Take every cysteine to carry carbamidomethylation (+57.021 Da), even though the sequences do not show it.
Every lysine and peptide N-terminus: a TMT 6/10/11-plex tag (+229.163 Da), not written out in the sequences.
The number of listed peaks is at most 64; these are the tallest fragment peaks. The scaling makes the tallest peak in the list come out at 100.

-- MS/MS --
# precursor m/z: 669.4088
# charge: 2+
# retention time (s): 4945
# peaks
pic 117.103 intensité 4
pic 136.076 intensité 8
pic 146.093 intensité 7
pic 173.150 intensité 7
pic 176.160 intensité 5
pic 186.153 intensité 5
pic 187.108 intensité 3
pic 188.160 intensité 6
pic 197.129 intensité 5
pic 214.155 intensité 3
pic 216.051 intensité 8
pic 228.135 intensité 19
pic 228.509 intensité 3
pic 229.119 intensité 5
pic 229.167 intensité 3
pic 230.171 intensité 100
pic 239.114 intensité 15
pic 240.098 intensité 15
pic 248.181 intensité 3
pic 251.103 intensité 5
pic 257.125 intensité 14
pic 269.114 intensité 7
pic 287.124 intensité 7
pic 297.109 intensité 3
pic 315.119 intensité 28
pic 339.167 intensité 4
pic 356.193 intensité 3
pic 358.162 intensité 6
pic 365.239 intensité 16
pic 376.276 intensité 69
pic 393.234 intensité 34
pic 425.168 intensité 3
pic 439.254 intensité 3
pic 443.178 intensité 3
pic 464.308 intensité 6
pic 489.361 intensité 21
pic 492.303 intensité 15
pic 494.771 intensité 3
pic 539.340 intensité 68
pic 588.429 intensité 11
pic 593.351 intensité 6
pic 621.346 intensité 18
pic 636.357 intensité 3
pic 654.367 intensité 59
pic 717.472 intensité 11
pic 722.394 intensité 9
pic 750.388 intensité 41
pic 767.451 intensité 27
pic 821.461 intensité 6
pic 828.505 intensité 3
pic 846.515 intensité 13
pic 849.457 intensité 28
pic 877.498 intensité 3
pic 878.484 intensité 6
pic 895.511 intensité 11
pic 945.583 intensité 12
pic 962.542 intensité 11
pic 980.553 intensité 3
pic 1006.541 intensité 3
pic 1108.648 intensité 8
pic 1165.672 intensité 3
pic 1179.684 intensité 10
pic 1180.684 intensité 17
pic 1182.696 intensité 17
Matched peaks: [(376.28, "y1 +K"), (489.36, "y2 +I"), (588.43, "y3 +V"), (717.47, "y4 +E"), (846.52, "y5 +E"), (945.58, "y6 +V"), (393.23, "b1 +Y"), (492.30, "b2 +V"), (621.35, "b3 +E"), (750.39, "b4 +E"), (849.46, "b5 +V"), (962.54, "b6 +I"), (828.51, "y5-H2O"), (365.24, "a1"), (464.31, "a2"), (593.35, "a3"), (722.39, "a4"), (821.46, "a5"), (358.16, "int. VEE"), (136.08, "imm Y"), (230.17, "cleaved tag")]
Peptide call: YVEEVIK
Confidence in the match: confident
Modified residues: only the fixed ones; Intensity explained: 51%; Bond coverage: 6 of 6; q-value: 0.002; Measured neutral mass: 1336.803 Da; Order taken from the database: none

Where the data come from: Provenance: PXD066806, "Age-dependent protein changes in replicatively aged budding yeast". The sample was obtained from Saccharomyces cerevisiae. Proteolytic enzyme: trypsin. The experiment used Q Exactive as its mass spectrometer.